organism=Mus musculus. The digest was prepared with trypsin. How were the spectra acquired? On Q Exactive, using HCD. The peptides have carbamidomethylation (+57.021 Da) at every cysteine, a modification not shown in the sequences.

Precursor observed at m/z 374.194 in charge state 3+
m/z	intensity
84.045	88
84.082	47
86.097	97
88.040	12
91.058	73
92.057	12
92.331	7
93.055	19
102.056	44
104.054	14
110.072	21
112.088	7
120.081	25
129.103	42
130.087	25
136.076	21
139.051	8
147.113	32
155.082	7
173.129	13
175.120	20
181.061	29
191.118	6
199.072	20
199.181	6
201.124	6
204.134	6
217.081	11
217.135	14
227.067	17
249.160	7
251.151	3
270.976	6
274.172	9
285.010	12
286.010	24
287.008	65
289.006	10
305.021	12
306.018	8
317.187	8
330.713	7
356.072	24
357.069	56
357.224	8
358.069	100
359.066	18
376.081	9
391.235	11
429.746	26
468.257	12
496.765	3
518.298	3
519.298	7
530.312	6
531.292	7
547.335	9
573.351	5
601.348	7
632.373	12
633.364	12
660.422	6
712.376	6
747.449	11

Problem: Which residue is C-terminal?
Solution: K (lysine).

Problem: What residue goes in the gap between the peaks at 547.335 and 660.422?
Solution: A difference of 113.087 is observed; it matches leucine or isoleucine (L/I), residue mass 113.084.

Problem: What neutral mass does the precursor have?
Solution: Using (m/z − 1.00728) × 3, the mass is 1119.560 Da.

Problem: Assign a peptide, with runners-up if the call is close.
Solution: EDESIRPFK [99%]

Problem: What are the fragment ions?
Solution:
84.045 imm E-H2O
84.082 imm K-NH3
86.097 imm L/I
88.040 imm D
102.056 a1
112.088 imm R-NH3
120.081 imm F
129.103 y1-H2O
130.087 y1-NH3
147.113 y1
217.081 a2
227.067 b2-H2O
274.172 y4^2
330.713 y5^2
357.224 SIR internal
391.235 y3
429.746 y7-H2O^2
530.312 y4-NH3
547.335 y4
660.422 y5
747.449 y6

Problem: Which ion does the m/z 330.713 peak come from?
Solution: m/z 330.713, ion y5^2, the last 5 residues (IRPFK), charge 2+.

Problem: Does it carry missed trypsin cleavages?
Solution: None.

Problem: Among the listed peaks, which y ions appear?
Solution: y1, y3, y4, y5 and y6.